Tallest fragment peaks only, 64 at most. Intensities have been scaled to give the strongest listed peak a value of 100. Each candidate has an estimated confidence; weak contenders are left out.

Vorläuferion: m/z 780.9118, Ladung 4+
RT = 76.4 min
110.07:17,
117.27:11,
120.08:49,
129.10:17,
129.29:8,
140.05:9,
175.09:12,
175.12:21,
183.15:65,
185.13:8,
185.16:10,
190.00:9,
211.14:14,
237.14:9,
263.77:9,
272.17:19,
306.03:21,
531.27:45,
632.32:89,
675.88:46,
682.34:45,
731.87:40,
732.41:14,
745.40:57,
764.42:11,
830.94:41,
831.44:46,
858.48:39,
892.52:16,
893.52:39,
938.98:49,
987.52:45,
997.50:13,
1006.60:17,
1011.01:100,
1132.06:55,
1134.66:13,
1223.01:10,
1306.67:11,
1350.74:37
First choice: FRGFGGVRIEEDVVVTDSGIELLTC[+57.0215]VPR - 0.90
Modified residues: carbamidomethylation on C25 | Share of listed intensity explained: 62% | Cleavages seen: 12 of 27 | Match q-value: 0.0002 | From protein: Xaa-Pro dipeptidase (PEPD, P12955) | Species: Homo sapiens
Fragment matches: 175.12 y1, 272.17 y2, 531.27 y4, 632.32 y5, 745.40 y6, 858.48 y7, 987.52 y8, 682.34 b12^2, 731.87 b13^2, 830.94 b15^2, 938.98 b17^2, 1011.01 b19^2, 1132.06 b21^2, 120.08 immonium F, 831.44 b15^2 isotope

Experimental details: Taxon: Homo sapiens. Sample details: run type: fraction series; material: kidney cortex biopsy, pooled; fraction: gel slice 13. The protein sample was treated with trypsin for digestion. The spectra were recorded on Q Exactive HF.